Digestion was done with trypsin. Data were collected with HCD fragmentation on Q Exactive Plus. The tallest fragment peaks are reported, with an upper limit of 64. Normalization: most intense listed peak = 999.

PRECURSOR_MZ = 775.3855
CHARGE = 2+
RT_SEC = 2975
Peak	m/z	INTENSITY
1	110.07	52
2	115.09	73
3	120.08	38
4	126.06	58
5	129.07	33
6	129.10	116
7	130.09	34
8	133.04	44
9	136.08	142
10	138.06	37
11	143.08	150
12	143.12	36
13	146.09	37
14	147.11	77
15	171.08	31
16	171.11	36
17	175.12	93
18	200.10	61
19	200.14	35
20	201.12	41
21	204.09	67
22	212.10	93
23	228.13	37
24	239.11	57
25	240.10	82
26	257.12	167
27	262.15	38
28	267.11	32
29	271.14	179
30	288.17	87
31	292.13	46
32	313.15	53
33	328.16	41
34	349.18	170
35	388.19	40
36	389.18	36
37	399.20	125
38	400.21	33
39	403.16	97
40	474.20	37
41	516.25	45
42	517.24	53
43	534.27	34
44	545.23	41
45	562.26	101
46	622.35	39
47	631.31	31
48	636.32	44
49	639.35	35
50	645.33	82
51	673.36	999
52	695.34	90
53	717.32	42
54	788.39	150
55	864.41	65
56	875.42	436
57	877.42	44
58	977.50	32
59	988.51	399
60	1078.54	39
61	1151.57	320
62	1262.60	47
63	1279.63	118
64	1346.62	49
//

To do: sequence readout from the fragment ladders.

The precursor is at m/z 775.3855, its charge is 2+, and its neutral mass is 1548.756 Da.

y ladder (C-terminus first), start = water + proton (19.018):
y1 175.12: +156.10 = R
y2 262.15: +87.03 = S
y3 349.18: +87.03 = S
y? 673.36: +324.18 = a gap (residues unknown)
y? 788.39: +115.03 = D
y? 875.42: +87.03 = S
y? 988.51: +113.09 = L/I
y? 1151.57: +163.06 = Y
y? 1279.63: +128.06 = Q
Remaining mass between the last y ion and MH+: 270.13 = a gap, perhaps N + R

From the N-terminus, the b series, with one proton (1.007) as its origin:
b2 143.08: +142.07 = a gap consistent with A + A
b3 271.14: +128.06 = Q
b4 399.20: +128.06 = Q
b5 562.26: +163.06 = Y

So far the sequence reads <gap 142.07>QQYLSD<gap 324.18>SSR, with masses in place of the unread parts. L stands for leucine or isoleucine, which have the same mass.

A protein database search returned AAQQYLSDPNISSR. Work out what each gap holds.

- AA: calculated 142.074, observed 142.07
- PNI: calculated 324.180, observed 324.18
Peptide mass: 1548.753 Da (calculated).

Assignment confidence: secure
Identified fragments: a2 = 115.09; Y immonium = 136.08; b2 = 143.08; y1 = 175.12; AQ internal = 200.10; NI-CO internal = 200.14; LS internal = 201.12; PN internal = 212.10; NI internal = 228.13; QQ internal = 257.12; y2 = 262.15; b3 = 271.14; QY internal = 292.13; AQQ internal = 328.16; y3 = 349.18; b4 = 399.20; a5 = 534.27; b5-NH3 = 545.23; b5 = 562.26; y11-H2O++ = 631.31; y6 = 673.36; y12-H2O++ = 695.34; y7 = 788.39; y8 = 875.42; y9 = 988.51; y10 = 1151.57; y11-NH3 = 1262.60; y11 = 1279.63